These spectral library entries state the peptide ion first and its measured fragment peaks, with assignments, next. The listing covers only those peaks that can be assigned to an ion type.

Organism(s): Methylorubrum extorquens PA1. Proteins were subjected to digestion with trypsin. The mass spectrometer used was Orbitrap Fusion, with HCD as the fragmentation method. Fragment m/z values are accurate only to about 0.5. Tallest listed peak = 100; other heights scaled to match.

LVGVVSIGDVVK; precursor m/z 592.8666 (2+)
129.19 14 y1-H2O
147.16 4 y1
185.17 100 a2
213.11 45 b2
228.22 3 y2-H2O
242.09 3 a3
246.16 3 y2
270.11 36 b3
341.18 30 a4
345.27 5 y3
369.19 17 b4
370.26 4 b4 isotope
460.24 3 y4
517.31 16 y5
518.34 4 y5 isotope
537.39 3 b6-H2O
555.26 3 b6
630.50 12 y6
717.47 39 y7
718.45 11 y7 isotope
816.57 52 y8
817.62 18 y8 isotope
915.67 5 y9
972.60 65 y10
973.66 23 y10 isotope
Certainty: almost certain